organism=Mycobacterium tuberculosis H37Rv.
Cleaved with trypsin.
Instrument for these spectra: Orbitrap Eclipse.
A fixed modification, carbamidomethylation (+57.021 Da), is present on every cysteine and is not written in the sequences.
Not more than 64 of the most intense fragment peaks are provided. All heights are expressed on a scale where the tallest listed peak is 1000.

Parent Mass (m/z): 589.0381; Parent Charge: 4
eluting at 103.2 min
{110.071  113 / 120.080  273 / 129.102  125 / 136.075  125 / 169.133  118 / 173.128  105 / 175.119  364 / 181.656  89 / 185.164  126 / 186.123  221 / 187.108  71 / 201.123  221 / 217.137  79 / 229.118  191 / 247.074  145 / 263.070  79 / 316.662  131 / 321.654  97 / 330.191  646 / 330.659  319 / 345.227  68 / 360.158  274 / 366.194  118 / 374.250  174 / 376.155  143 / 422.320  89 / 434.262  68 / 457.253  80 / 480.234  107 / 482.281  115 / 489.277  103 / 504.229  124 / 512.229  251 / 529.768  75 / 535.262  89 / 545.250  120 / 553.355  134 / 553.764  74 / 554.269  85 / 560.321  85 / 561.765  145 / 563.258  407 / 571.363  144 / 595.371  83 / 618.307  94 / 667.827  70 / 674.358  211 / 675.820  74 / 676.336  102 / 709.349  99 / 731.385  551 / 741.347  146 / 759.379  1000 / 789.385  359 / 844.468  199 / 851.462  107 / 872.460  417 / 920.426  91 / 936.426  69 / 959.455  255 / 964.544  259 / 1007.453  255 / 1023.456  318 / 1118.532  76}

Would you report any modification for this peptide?
Yes - oxidation on M14.

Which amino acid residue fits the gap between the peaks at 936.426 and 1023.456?
The separation is 87.030, consistent with serine (S) at residue mass 87.032.

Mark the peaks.
175.12	y1 +R
374.25	y3 +AK
489.28	y4 +D
560.32	y5 +A
674.36	y6 +N
789.39	y7 +D
936.43	y8 +M[Oxidation]
1023.46	y9 +S
512.23	y9^2
561.77	y10^2 +V
618.31	y11^2 +L
675.82	y12^2 +D
741.35	y13^2 +M
563.26	b5
330.66	b6^2 +P
759.38	b7 +V
872.46	b8 +I
1118.53	b10 +MD
480.23	y9-CH4SO^2
529.77	y10-CH4SO^2
959.46	y18-NH3^2
545.25	b5-H2O
321.65	b6-H2O^2
535.26	a5
731.39	a7
844.47	a8
187.11	VS internal
201.12	DL-CO internal
229.12	DL internal
247.07	MD internal
263.07	M[Oxidation]D internal
360.16	IMD internal
120.08	imm F

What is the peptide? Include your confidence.
FRDGSPVIMDLVSM[Oxidation]DNADAKR (prob. 0.99)

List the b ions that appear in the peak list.
b5, b6, b7, b8 and b10.

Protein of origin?
Cell division protein SepF (sepF, P9WGJ5), residues 148 to 168.